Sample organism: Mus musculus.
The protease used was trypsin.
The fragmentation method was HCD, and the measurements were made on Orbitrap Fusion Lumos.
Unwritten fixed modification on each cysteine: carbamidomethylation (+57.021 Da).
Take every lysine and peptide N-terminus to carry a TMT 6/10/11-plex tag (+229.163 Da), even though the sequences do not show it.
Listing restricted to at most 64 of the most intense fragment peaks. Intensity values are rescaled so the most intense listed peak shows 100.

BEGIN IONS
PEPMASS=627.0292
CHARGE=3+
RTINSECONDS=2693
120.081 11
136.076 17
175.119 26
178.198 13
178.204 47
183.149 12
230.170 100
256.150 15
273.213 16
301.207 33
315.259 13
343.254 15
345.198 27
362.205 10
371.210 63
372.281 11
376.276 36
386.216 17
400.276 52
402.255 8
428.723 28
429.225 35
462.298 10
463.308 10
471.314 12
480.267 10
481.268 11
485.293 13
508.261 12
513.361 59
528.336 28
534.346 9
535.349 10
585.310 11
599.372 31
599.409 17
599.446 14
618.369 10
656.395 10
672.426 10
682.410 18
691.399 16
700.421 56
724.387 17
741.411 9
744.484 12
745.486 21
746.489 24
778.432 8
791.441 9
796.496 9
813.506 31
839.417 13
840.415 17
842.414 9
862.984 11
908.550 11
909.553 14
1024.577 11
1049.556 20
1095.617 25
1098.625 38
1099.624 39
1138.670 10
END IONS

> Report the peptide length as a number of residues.
It contains 15 residues.

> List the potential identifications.
1. IQGATIPIN(+0.98)QARPNR | confident, 99%

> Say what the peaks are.
175.119,y1
386.216,y3
741.411,y6
371.210,y6++
428.723,y7++
343.254,b1
471.314,b2
528.336,b3
599.372,b4
700.421,b5
813.506,b6
1138.670,b9
724.387,y6-NH3
839.417,y7-NH3
1049.556,y9-NH3
682.410,b5-H2O
315.259,a1
672.426,a5
230.170,cleaved tag

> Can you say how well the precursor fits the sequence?
The theoretical m/z is 627.0286, which gives an error of +1.0 ppm.

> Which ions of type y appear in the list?
y1, y3, y6 and y7.

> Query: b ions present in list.
b1, b2, b3, b4, b5, b6 and b9.